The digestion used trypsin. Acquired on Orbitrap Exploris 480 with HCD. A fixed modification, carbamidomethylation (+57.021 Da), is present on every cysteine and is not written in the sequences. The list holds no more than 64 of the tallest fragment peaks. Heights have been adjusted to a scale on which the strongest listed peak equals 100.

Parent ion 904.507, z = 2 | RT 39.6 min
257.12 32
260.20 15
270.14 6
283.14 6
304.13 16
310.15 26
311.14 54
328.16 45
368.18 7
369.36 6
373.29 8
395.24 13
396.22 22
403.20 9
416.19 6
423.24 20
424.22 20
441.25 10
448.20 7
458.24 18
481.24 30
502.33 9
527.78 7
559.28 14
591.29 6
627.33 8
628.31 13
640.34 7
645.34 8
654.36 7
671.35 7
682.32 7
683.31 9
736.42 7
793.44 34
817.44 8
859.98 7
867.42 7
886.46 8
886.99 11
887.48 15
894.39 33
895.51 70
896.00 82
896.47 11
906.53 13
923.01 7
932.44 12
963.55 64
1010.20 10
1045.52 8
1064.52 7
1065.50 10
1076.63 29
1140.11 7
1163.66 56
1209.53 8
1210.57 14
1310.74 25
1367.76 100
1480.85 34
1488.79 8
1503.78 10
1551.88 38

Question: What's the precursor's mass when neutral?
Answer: (m/z − 1.00728) × 2 = 1806.999 Da.

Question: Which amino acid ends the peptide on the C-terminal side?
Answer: Residue: lysine (K).

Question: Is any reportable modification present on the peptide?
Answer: No modifications to list.

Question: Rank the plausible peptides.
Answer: QQAIGFSLGLGSFELLK, highly likely

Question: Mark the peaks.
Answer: 260.20: y2, 373.29: y3, 502.33: y4, 736.42: y6, 793.44: y7, 906.53: y8, 963.55: y9, 1076.63: y10, 1163.66: y11, 1310.74: y12, 1367.76: y13, 1480.85: y14, 1551.88: y15, 257.12: b2, 328.16: b3, 441.25: b4, 645.34: b6, 310.15: b3-H2O, 311.14: b3-NH3, 423.24: b4-H2O, 424.22: b4-NH3, 481.24: b5-NH3, 627.33: b6-H2O, 628.31: b6-NH3, 896.00: p-NH3++